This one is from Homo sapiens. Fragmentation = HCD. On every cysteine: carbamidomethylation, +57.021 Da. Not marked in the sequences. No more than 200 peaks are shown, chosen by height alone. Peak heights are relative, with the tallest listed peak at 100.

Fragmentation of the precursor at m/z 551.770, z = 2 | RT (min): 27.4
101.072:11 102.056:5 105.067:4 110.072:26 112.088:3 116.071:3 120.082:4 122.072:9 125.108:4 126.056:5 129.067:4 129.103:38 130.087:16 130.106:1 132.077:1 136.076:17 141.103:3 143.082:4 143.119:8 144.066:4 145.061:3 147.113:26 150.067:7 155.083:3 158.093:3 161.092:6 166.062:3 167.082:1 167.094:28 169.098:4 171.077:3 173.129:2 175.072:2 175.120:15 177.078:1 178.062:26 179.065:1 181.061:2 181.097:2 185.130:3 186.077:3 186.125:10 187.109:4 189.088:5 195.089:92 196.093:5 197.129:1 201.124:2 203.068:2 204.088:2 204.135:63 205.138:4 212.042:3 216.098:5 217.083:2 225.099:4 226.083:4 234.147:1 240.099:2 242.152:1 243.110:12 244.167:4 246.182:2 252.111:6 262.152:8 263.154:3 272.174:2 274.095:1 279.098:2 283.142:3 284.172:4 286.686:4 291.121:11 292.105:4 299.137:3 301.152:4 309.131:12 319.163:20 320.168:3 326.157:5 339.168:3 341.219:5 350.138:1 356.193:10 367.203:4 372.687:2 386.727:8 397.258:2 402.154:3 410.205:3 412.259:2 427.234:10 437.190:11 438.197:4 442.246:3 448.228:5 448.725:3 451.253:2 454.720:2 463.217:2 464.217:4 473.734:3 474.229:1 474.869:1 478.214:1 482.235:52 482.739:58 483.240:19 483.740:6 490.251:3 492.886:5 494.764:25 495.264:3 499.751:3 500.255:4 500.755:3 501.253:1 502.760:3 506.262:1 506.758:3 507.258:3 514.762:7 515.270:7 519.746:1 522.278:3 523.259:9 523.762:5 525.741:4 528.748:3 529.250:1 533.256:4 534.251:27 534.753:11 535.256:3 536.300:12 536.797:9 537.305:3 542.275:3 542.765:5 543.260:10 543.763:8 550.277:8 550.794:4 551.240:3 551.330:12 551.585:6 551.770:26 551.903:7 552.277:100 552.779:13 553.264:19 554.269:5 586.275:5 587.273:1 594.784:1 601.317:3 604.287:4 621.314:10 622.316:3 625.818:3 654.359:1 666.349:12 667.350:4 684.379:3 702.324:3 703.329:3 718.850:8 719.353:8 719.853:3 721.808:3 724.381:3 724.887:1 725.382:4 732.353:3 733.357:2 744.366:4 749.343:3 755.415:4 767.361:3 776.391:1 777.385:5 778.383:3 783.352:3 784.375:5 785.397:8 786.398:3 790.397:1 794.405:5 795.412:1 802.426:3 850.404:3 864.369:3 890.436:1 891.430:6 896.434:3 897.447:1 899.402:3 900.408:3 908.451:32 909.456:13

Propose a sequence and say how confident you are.
GHNQLAYDGK
Confidence in the match: 0.99

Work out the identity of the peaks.
147.113 = y1+; 204.135 = y2+; 319.163 = y3+; 666.349 = y6+; 794.405 = y7+; 908.451 = y8+; 523.259 = y9++; 195.089 = b2+; 309.131 = b3+; 437.190 = b4+; 621.314 = b6+; 784.375 = b7+; 899.402 = b8+; 129.103 = y1-H2O+; 130.087 = y1-NH3+; 186.125 = y2-H2O+; 187.109 = y2-NH3+; 301.152 = y3-H2O+; 464.217 = y4-H2O+; 776.391 = y7-H2O+; 777.385 = y7-NH3+; 890.436 = y8-H2O+; 891.430 = y8-NH3+; 177.078 = b2-H2O+; 291.121 = b3-H2O+; 292.105 = b3-NH3+; 604.287 = b6-NH3+; 167.094 = a2+; 542.765 = parent-H2O++; 543.260 = parent-NH3++; 551.770 = parent++; 185.130 = int. LA; 242.152 = int. QL; 243.110 = int. NQ; 252.111 = int. HN; 279.098 = int. YD; 350.138 = int. AYD; 356.193 = int. NQL; 427.234 = int. NQLA; 101.072 = imm Q; 110.072 = imm H; 136.076 = imm Y; 130.106 = y1-H2O+ iso1; 196.093 = b2+ iso1; 205.138 = y2+ iso1; 320.168 = y3+ iso1; 438.197 = b4+ iso1; 523.762 = y9++ iso1; 543.763 = parent-NH3++ iso1; 622.316 = b6+ iso1; 667.350 = y6+ iso1; 778.383 = y7-NH3+ iso1; 795.412 = y7+ iso1; 900.408 = b8+ iso1; 909.456 = y8+ iso1

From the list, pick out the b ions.
b2, b3, b4, b6, b7 and b8.

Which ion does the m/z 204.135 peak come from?
The m/z 204.135 peak is y2+, meaning the last 2 residues (GK), charge 1+.

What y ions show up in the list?
y1, y2, y3, y6, y7, y8 and y9.